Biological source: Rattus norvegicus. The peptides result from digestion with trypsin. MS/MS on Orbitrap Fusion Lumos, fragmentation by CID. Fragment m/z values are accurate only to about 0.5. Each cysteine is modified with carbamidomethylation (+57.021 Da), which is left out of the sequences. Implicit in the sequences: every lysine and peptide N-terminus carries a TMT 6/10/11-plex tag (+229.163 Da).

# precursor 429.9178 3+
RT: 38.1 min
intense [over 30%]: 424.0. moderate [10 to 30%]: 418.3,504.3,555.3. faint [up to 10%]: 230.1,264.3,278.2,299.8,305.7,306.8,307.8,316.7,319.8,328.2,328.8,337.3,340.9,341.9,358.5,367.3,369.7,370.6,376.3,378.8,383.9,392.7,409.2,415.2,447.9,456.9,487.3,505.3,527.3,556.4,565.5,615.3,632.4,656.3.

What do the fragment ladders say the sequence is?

Precursor: m/z 429.9178; charge: 3+; neutral mass: 1286.732 Da.

With water plus a proton (19.018) as the starting point, the y ladder from the C-terminus reads:
y1 376.3: +357.3 = K(+229.16)
y2 504.3: +128.0 = Q
y3 632.4: +128.1 = Q
Between the last y ion and the whole peptide (MH+): 655.3 = a gap, left open

From the N-terminus, the b series, with one proton (1.007) as its origin:
b2 418.3: +417.3 = a gap, perhaps G + M, or S + T, after taking off the terminal +229.16
b3 555.3: +137.0 = H
b4 656.3: +101.0 = T
Going from the last b ion to the whole peptide (MH+ minus water): 613.4 = a gap, left open

Putting the steps together: <417.3>HTQQK. This is not a full sequence.

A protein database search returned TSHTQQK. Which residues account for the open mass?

The gap of 417.3 is [+229.1629]-TS, calculated 417.243.
The whole peptide comes to 1286.735 Da, against 1286.732 measured.

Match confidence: very high
Explained peaks: [(278.2, "b3++"), (328.8, "b4++"), (367.3, "y4++"), (376.3, "y1"), (383.9, "b5-H2O++"), (392.7, "b5++"), (418.3, "b2"), (424.0, "p-H2O+++"), (456.9, "b6++"), (504.3, "y2"), (505.3, "y2 13C"), (555.3, "b3"), (556.4, "b3 13C"), (632.4, "y3"), (656.3, "b4")]